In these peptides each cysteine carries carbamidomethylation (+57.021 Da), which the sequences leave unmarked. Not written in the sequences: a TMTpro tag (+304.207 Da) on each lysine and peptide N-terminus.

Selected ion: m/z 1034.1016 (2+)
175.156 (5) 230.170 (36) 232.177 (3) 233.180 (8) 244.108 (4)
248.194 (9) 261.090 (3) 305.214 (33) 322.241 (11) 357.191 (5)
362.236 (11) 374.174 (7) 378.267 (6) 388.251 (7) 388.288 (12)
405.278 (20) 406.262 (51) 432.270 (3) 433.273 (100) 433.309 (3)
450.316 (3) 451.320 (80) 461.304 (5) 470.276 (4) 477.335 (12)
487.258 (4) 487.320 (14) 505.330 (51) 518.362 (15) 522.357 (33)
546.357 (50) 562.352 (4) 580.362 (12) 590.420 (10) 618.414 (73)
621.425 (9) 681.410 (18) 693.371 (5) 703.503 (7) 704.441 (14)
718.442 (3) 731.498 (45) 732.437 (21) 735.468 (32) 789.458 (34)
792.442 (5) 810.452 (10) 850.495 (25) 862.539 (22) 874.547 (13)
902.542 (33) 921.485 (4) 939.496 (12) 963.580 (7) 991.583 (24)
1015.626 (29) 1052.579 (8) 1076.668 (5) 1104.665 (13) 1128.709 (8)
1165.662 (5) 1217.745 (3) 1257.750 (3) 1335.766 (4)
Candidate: QLWGLLIEETEK
Reliability: confident
Mods: only the fixed ones
Elemental formula: C83[13C]14H157N17[15N]4O27
Monoisotopic mass: 2066.1909 Da
Share of listed intensity explained: 49%
Backbone bonds with an ion: 11 of 11
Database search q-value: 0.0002
Protein match: Spectrin beta chain (Sptbn1, A6JQC5)
Measured neutral mass: 2066.189 Da
What each peak is:
internal WG	244.108
whole tag	305.214
internal LWG	357.191
a1	405.278
b1	433.273
y1-H2O	433.309
y1	451.320
internal LWGL	470.276
a2	518.362
b2	546.357
y2-H2O	562.352
y2	580.362
y3	681.410
a3	704.441
b3	732.437
b4	789.458
y4-H2O	792.442
y4	810.452
a5	874.547
b5	902.542
y5-H2O	921.485
y5	939.496
b6	1015.626
y6	1052.579
b7	1128.709
y7	1165.662
b8	1257.750
y9	1335.766

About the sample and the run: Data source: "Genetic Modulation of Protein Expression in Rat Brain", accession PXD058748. The biological material was derived from Rattus norvegicus. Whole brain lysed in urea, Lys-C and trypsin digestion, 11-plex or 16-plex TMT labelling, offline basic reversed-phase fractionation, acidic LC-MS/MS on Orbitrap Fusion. Recorded for this sample: material: whole brain. Digested with trypsin. These are HCD spectra acquired on Orbitrap Fusion.